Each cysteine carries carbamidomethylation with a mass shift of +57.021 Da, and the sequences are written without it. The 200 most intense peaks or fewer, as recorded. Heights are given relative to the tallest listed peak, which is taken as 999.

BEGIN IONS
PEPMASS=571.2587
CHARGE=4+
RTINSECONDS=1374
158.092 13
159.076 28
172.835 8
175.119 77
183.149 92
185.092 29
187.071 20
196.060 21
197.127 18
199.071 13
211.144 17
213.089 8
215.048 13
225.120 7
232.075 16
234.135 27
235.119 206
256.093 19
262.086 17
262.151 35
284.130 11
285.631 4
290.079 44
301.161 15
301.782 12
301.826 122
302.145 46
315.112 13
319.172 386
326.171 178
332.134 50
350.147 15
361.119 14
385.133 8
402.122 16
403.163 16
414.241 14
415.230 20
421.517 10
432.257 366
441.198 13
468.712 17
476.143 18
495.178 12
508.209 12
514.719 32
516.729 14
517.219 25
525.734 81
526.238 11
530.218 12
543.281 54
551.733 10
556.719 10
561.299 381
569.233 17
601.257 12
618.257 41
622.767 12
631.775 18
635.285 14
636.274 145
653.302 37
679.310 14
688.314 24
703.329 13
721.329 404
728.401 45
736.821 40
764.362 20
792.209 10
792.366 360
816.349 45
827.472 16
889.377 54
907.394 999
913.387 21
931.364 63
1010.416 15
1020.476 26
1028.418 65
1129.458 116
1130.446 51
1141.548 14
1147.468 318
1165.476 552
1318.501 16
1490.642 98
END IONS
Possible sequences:
  HPDTGGAKGDNDPIDACEIGSR (confident)
Elemental formula: C91H144N30O37S; Mass error: +1.2 ppm; Organism: Sordaria macrospora
Peak annotations: y1 = 175.119; y2 = 262.151; y3 = 319.172; y4 = 432.257; y5 = 561.299; y6 = 721.329; y7 = 792.366; y8 = 907.394; y9 = 1020.476; b2 = 235.119; b3 = 350.147; b7 = 636.274; b8 = 764.362; b10^2 = 468.712; b11^2 = 525.734; b12 = 1165.476; b13^2 = 631.775; b13^3 = 421.517; b14^2 = 688.314; b15 = 1490.642; y1-NH3 = 158.092; y3-H2O = 301.161; y3-NH3 = 302.145; y4-H2O = 414.241; y4-NH3 = 415.230; y8-H2O = 889.377; b3-H2O = 332.134; b7-H2O = 618.257; b11-H2O^2 = 516.729; b11-NH3^2 = 517.219; b12-H2O = 1147.468; b13-H2O^2 = 622.767; b14-H2O^2 = 679.310; b15-H2O^2 = 736.821; internal-TG = 159.076; internal-PI-CO = 183.149; internal-PD-CO = 185.092; internal-DA = 187.071; internal-PI = 211.144; internal-PD = 213.089; internal-AC = 232.075; internal-CE-CO = 262.086; internal-CE = 290.079; internal-DPI = 326.171; internal-ACE = 361.119; internal-GDND = 402.122; internal-CEI = 403.163; internal-DPID = 441.198; internal-DACE = 476.143; b11^2 13C = 526.238

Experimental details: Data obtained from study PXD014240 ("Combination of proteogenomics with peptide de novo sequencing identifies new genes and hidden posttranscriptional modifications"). Organism: Sordaria macrospora. Experimental condition: strain: R19027 (wild type); genotype: wild type; genome: PRJNA391581; material: mycelium; time: 7 days; medium: BMM liquid medium; method: trypsin digestion, pH 8. Proteolysis: trypsin.